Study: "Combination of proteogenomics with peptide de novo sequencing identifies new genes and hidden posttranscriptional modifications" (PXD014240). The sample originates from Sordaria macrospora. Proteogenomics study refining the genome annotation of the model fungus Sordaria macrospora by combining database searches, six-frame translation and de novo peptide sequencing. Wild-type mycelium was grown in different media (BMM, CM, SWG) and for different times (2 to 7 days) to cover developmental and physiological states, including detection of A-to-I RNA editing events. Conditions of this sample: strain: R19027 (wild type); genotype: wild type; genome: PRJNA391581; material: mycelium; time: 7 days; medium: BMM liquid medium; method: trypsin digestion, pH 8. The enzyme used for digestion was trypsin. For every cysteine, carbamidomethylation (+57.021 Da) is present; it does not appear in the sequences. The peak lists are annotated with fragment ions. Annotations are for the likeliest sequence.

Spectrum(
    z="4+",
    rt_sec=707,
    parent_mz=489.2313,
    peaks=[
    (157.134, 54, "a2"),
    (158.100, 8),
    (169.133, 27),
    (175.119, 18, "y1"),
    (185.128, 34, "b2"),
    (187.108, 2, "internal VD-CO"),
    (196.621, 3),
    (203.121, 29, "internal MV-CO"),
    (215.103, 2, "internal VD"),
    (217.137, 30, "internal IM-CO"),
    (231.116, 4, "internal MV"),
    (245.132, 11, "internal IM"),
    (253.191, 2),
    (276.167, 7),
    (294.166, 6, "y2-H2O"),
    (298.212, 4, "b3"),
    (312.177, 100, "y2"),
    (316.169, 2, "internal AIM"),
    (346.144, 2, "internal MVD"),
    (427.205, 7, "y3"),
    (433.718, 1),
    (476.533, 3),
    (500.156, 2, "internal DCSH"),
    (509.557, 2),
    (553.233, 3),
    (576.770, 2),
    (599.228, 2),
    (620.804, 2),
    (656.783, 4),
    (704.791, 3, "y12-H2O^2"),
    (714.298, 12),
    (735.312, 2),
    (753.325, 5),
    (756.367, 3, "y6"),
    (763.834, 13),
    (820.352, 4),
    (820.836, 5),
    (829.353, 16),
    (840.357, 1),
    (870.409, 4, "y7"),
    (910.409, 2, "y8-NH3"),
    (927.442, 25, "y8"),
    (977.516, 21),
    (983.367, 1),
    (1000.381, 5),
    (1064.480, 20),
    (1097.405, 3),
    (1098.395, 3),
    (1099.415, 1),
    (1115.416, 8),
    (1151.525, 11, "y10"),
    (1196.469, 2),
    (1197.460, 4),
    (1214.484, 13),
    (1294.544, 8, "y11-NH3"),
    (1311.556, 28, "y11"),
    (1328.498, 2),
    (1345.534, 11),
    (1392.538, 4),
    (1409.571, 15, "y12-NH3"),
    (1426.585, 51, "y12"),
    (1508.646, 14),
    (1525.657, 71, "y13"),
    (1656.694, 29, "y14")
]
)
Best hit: LAIMVDCSHGNSNKDHR
Estimated confidence: secure, 99%
PTMs: only the fixed ones
Molecular formula: C78H128N28O27S2
Bonds covered: 12 of 16
Protein match: Phospho-2-dehydro-3-deoxyheptonate aldolase (SMACR_03269, A0A8S9A1B4)
Location: 267-283
Taxon: Sordaria macrospora
Observed mass: 1952.896 Da
Order taken from the database: L1-A2, S8-H9, S12-K14